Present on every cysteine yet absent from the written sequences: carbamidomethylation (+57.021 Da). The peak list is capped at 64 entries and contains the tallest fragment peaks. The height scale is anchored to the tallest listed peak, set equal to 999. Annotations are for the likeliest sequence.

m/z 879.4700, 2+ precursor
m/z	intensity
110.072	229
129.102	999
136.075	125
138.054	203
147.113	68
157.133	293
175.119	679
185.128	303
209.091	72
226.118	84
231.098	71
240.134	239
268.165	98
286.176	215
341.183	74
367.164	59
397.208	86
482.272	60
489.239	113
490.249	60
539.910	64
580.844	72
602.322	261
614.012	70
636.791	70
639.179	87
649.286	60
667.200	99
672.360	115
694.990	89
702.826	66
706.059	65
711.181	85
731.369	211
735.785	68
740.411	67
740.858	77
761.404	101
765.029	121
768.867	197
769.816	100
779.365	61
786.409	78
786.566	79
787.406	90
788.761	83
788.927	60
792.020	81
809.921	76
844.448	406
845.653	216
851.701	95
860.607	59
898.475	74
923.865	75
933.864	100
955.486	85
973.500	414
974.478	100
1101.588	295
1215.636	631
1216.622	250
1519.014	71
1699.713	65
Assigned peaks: [(157.133, "a2"), (175.119, "y1"), (185.128, "b2"), (231.098, "internal TE"), (268.165, "b3-18"), (286.176, "b3"), (397.208, "b4-18"), (489.239, "y4"), (602.322, "y5"), (672.360, "y11^2"), (731.369, "y6"), (787.406, "y13^2"), (844.448, "y7"), (955.486, "y8-18"), (973.500, "y8"), (1101.588, "y9"), (1215.636, "y10")]
Proposed peptide: ALTEKNKELEIAQDR (confidence 99%)
Mods: none; Mass error: -3.7 ppm; Species: Homo sapiens

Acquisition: Derived from Homo sapiens. The sample: material: fibroblast cells; treatment: interleukin 1-beta; extract: nuclear protein fraction; method: data-dependent LC-MS/MS, Q Exactive, label-free. Protein digestion was performed with trypsin. Precursors were fragmented using HCD.